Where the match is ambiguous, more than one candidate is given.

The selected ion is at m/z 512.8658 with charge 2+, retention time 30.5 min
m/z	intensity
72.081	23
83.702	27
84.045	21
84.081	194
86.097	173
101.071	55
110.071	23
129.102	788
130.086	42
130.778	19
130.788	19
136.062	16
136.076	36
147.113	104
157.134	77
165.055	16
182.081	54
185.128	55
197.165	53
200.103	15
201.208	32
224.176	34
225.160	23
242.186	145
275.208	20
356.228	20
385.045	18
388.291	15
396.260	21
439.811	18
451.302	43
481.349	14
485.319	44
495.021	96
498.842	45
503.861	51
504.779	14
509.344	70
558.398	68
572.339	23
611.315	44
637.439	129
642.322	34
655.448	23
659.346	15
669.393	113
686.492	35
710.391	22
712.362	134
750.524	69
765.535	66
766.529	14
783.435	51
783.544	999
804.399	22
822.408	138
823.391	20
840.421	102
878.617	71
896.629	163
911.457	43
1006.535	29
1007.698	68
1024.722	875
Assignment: KLPKGILKK
Certainty: secure
Calculated mass: 1023.7168 Da | Intensity explained: 70% | Cleavages seen: 7 of 8 | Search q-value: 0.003 | Neutral mass: 1023.717 Da
Ions assigned:
783.544,y7+
1024.722,precursor+
129.102,y1-H2O+
84.081,immonium K-NH3
86.097,immonium L/I
896.629,y8+
242.186,b2+
637.439,b6+
147.113,y1+
878.617,b8+
509.344,PKGIL internal
750.524,b7+
558.398,y5+
503.861,precursor-H2O++
130.086,y1-NH3+
686.492,y6+
224.176,b2-H2O+
225.160,b2-NH3+
396.260,LPKG internal
275.208,y2+
439.811,b8++
388.291,y3+
Further peaks fit a co-eluting peptide: LAQTTRTAY (2+, m/z 512.78): y1+ 182.081, b2+ 185.128, y5+ 611.315, y6+ 712.362, y7+ 840.421, y8+ 911.457

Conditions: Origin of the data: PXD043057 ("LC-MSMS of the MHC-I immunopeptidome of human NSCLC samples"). Source species: Homo sapiens. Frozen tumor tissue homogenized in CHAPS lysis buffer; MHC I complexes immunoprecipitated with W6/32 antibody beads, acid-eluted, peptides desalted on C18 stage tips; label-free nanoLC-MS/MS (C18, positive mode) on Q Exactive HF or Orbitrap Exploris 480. Recorded for this sample: material: lung tumor tissue; clinical group: non-small cell lung carcinoma; extract: MHC class I immunoprecipitation (W6/32), eluted peptides. The peptides were measured without protease digestion.